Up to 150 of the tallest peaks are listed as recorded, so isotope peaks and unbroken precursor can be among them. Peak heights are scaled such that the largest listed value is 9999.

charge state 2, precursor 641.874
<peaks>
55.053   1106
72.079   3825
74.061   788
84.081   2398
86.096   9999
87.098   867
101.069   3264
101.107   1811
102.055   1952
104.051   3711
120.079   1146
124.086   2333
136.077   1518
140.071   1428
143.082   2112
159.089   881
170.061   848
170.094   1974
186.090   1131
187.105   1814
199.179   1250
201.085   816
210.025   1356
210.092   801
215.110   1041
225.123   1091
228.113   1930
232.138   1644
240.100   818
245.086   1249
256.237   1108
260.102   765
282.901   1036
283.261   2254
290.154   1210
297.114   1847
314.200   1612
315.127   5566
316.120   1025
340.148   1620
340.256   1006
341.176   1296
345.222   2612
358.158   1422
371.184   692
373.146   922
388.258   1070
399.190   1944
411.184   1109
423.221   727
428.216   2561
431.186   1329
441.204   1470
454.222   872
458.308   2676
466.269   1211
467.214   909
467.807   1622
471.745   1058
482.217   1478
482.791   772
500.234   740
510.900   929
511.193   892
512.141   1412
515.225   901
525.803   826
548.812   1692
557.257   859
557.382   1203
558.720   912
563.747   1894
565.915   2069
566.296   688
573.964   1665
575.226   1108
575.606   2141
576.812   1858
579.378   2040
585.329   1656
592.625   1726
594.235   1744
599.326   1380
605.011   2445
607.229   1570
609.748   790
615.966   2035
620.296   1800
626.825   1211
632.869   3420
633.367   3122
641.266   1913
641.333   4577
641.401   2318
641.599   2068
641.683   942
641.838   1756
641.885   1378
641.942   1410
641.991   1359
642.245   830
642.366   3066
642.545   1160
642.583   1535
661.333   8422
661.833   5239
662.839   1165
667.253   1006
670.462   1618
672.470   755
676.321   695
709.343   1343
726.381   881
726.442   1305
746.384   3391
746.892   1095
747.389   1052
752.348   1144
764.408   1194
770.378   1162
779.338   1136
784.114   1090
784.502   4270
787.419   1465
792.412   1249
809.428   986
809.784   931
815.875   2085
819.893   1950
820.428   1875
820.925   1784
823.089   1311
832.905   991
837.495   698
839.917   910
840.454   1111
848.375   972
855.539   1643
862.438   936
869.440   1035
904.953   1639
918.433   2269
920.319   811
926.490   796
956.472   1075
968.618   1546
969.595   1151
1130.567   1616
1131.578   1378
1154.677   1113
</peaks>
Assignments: 72.079 (V immonium), 86.096 (L/I immonium), 87.098 (L/I immonium iso1), 101.069 (a1), 102.055 (E immonium), 186.090 (b2), 215.110 (y2-NH3), 232.138 (y2), 297.114 (b3-H2O), 315.127 (b3), 345.222 (y3), 411.184 (b4-NH3), 428.216 (b4), 458.308 (y4), 482.217 (b5-NH3), 557.382 (y5), 632.869 (p-H2O²⁺), 633.367 (p-H2O²⁺ iso1), 670.462 (y6), 709.343 (b7-NH3), 726.381 (b7), 784.502 (y7), 855.539 (y8), 968.618 (y9), 1154.677 (y11)
Ranking:
* QGELANLVLLGR (90%)
Modified residues: none
Chemical formula: C56H99N17O17
Calculated mass: 1281.7405 Da
Bond coverage: 10 of 11
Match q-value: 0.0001
Neutral mass: 1281.733 Da

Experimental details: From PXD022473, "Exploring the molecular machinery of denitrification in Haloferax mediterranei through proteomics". Source organism: Haloferax mediterranei ATCC 33500. Conditions of this sample: strain: R-4 (ATCC 33500); material: membrane fraction (detergent micelles); genotype: wild type; treatment: anaerobic with 50 mM nitrate (denitrifying); time: 6 days anaerobic incubation; medium: 20% salt water with 0.5% yeast extract; extract: Triton X-100 solubilised membrane proteins; method: reversed-phase peptide LC, positive ESI QTOF, Auto MS/MS. Protease: trypsin. Spectra were acquired by CID fragmentation.